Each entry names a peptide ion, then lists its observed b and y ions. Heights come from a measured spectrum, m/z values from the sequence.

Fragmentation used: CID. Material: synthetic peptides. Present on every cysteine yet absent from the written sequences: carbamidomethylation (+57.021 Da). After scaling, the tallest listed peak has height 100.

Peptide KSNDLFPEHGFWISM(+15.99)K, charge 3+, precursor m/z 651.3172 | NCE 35
(216.134, 0.6) "b(2)"
(279.648, 0.4) "b(5)++"
(294.148, 3.2) "y(2)"
(330.177, 0.6) "b(3)"
(353.182, 0.8) "b(6)++"
(381.180, 10.8) "y(3)"
(401.708, 0.9) "b(7)++"
(414.210, 0.4) "y(6)++"
(442.720, 0.3) "y(7)++"
(445.204, 14.2) "b(4)"
(466.230, 0.6) "b(8)++"
(494.264, 7.8) "y(4)"
(511.250, 37.1) "y(8)++"
(534.759, 39.5) "b(9)++"
(558.288, 7.5) "b(5)"
(563.270, 20.4) "b(10)++"
(575.771, 2.8) "y(9)++"
(624.298, 73.6) "y(10)++"
(636.804, 17.9) "b(11)++"
(680.344, 15.0) "y(5)"
(697.832, 11.3) "y(11)++"
(705.357, 25.3) "b(6)"
(729.844, 14.5) "b(12)++"
(754.374, 33.0) "y(12)++"
(786.386, 17.7) "b(13)++"
(802.409, 2.4) "b(7)"
(811.887, 7.3) "y(13)++"
(827.412, 13.6) "y(6)"
(829.902, 6.0) "b(14)++"
(868.909, 15.5) "y(14)++"
(884.433, 44.7) "y(7)"
(903.419, 16.8) "b(15)++"
(912.425, 100.0) "y(15)++"
(931.452, 27.9) "b(8)"
(1021.492, 8.3) "y(8)"
(1068.511, 1.3) "b(9)"
(1125.532, 0.2) "b(10)"
(1150.535, 1.2) "y(9)"
(1247.588, 9.0) "y(10)"
(1272.601, 0.5) "b(11)"
(1394.656, 1.3) "y(11)"
(1458.680, 0.2) "b(12)"
(1571.764, 0.1) "b(13)"

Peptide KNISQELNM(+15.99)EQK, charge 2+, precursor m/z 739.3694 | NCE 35
(243.145, 3.6) "b(2)"
(275.171, 12.7) "y(2)"
(356.229, 36.7) "b(3)"
(404.214, 5.3) "y(3)"
(407.227, 0.1) "b(7)++"
(443.261, 6.8) "b(4)"
(454.213, 0.7) "y(7)++"
(518.242, 5.5) "y(8)++"
(551.249, 11.4) "y(4)"
(561.758, 3.7) "y(9)++"
(571.320, 13.0) "b(5)"
(602.287, 5.5) "b(10)++"
(618.300, 2.7) "y(10)++"
(665.292, 46.4) "y(5)"
(666.317, 18.8) "b(11)++"
(675.322, 45.8) "y(11)++"
(700.362, 22.3) "b(6)"
(778.376, 36.4) "y(6)"
(813.446, 27.2) "b(7)"
(907.419, 33.1) "y(7)"
(927.489, 16.1) "b(8)"
(1035.478, 22.1) "y(8)"
(1074.525, 7.2) "b(9)"
(1122.510, 100.0) "y(9)"
(1203.567, 35.9) "b(10)"
(1235.594, 28.3) "y(10)"
(1331.626, 21.6) "b(11)"
(1349.637, 41.9) "y(11)"

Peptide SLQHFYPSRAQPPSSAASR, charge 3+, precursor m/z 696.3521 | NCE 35
(201.123, 0.6) "b(2)"
(246.132, 0.5) "y(5)++"
(262.151, 0.9) "y(2)"
(307.158, 1.2) "b(5)++"
(329.182, 1.1) "b(3)"
(333.188, 1.1) "y(3)"
(338.175, 1.6) "y(7)++"
(386.701, 12.1) "y(8)++"
(404.225, 0.8) "y(4)"
(437.216, 1.4) "b(7)++"
(466.241, 9.8) "b(4)"
(491.257, 1.5) "y(5)"
(558.783, 2.7) "b(9)++"
(564.299, 2.7) "y(11)++"
(578.289, 5.1) "y(6)"
(594.301, 3.3) "b(10)++"
(613.309, 22.9) "b(5)"
(656.342, 75.5) "y(13)++"
(658.331, 47.0) "b(11)++"
(675.342, 17.6) "y(7)"
(706.857, 3.5) "b(12)++"
(737.873, 89.0) "y(14)++"
(755.383, 1.7) "b(13)++"
(772.395, 26.6) "y(8)"
(776.373, 14.0) "b(6)"
(811.408, 100.0) "y(15)++"
(873.425, 2.4) "b(7)"
(877.934, 0.7) "b(16)++"
(879.937, 70.8) "y(16)++"
(900.453, 2.1) "y(9)"
(913.453, 1.2) "b(17)++"
(943.966, 9.5) "y(17)++"
(956.969, 3.6) "b(18)++"
(960.457, 1.9) "b(8)"
(971.490, 3.1) "y(10)"
(1000.508, 0.6) "y(18)++"
(1116.558, 2.1) "b(9)"
(1127.592, 0.1) "y(11)"
(1187.596, 1.1) "b(10)"
(1214.624, 0.8) "y(12)"
(1315.654, 4.4) "b(11)"

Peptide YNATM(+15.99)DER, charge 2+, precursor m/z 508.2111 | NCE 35
(175.119, 9.1) "y(1)"
(278.114, 43.8) "b(2)"
(304.162, 54.8) "y(2)"
(334.139, 3.7) "y(5)++"
(349.151, 17.6) "b(3)"
(369.658, 7.6) "y(6)++"
(419.188, 17.3) "y(3)"
(426.679, 16.2) "y(7)++"
(450.198, 13.0) "b(4)"
(566.224, 37.1) "y(4)"
(597.234, 14.9) "b(5)"
(667.272, 63.2) "y(5)"
(712.261, 16.5) "b(6)"
(738.309, 100.0) "y(6)"
(841.303, 4.0) "b(7)"
(852.352, 8.9) "y(7)"

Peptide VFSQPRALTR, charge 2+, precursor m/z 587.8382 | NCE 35
(175.119, 31.2) "y(1)"
(247.144, 58.9) "b(2)"
(276.167, 14.4) "y(2)"
(308.698, 2.5) "y(5)++"
(334.176, 15.7) "b(3)"
(357.224, 35.8) "y(6)++"
(358.198, 3.1) "b(6)++"
(389.251, 15.5) "y(3)"
(421.254, 10.1) "y(7)++"
(450.259, 2.4) "b(8)++"
(460.288, 46.1) "y(4)"
(462.235, 10.9) "b(4)"
(464.770, 49.0) "y(8)++"
(500.782, 4.0) "b(9)++"
(538.304, 36.4) "y(9)++"
(559.287, 35.3) "b(5)"
(616.389, 1.7) "y(5)"
(713.442, 25.6) "y(6)"
(715.389, 25.9) "b(6)"
(786.426, 11.7) "b(7)"
(841.500, 7.3) "y(7)"
(899.510, 26.3) "b(8)"
(928.532, 15.3) "y(8)"
(1000.557, 100.0) "b(9)"
(1075.601, 1.0) "y(9)"

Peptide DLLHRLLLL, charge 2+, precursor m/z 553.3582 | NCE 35
(229.118, 5.9) "b(2)"
(240.134, 0.1) "b(4)++"
(245.186, 8.5) "y(2)"
(314.231, 0.2) "y(5)++"
(318.185, 1.6) "b(5)++"
(342.202, 1.7) "b(3)"
(358.270, 0.7) "y(3)"
(374.727, 15.4) "b(6)++"
(382.761, 10.0) "y(6)++"
(431.269, 48.8) "b(7)++"
(439.303, 19.4) "y(7)++"
(471.354, 1.5) "y(4)"
(479.261, 8.5) "b(4)"
(487.811, 100.0) "b(8)++"
(495.845, 9.0) "y(8)++"
(627.455, 11.8) "y(5)"
(635.362, 5.6) "b(5)"
(748.446, 9.5) "b(6)"
(764.514, 22.4) "y(6)"
(861.531, 24.5) "b(7)"
(877.598, 5.9) "y(7)"
(974.615, 7.4) "b(8)"
(990.682, 0.1) "y(8)"